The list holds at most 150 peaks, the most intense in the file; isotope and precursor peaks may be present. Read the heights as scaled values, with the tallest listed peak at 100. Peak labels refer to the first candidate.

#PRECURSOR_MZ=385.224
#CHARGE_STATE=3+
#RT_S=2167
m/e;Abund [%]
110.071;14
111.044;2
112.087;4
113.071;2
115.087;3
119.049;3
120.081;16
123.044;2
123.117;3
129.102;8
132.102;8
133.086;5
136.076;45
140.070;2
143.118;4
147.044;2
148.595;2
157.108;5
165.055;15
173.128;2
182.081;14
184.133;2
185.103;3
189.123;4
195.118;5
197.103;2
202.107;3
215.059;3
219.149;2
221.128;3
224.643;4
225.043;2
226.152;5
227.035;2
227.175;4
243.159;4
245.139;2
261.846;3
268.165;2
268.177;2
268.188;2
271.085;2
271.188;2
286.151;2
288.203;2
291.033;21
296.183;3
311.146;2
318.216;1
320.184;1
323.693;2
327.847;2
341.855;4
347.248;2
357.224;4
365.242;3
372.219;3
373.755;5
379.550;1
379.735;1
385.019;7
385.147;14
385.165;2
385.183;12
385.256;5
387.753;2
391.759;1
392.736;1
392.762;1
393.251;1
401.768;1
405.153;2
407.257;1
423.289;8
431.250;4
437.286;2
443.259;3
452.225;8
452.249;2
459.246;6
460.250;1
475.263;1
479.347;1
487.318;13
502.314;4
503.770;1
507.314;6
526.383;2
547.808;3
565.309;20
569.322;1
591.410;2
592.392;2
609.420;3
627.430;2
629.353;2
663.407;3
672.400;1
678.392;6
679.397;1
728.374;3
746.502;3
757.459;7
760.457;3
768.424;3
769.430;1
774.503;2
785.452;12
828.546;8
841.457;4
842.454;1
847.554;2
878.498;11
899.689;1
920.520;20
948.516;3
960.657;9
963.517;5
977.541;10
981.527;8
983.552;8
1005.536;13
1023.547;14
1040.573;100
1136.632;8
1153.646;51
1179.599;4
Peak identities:
132.102	y1
189.123	y2
565.309	y5
678.392	y6
841.457	y7
157.108	b2^2
323.693	b5^2
296.183	b2-NH3
148.595	b2-NH3^2
459.246	b3-NH3
629.353	b5-NH3
785.452	b6-NH3
392.736	b6-H2O^2
948.516	b7-NH3
1005.536	b8-NH3
379.550	precursor-NH3^3
112.087	Imm-R-NH3
136.076	Imm-Y
460.250	b3-NH3 13C
679.397	y6 13C
842.454	y7 13C
Best hit: RRYIGRYGL
Confidence: confident
Other possibilities: none in contention
Explained intensity: 19% | Backbone bonds with an ion: 6 of 8 | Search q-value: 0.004 | Organism: Homo sapiens | Measured neutral mass: 1152.650 Da | Order not fixed by the main ion series: R6-Y7

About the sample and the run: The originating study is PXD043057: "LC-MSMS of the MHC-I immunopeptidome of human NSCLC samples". Sample source (organism): Homo sapiens. The sample: material: lung tumor tissue; clinical group: non-small cell lung carcinoma; extract: MHC class I immunoprecipitation (W6/32), eluted peptides. Enzyme field: none; sample not digested. MS used: orbitrap.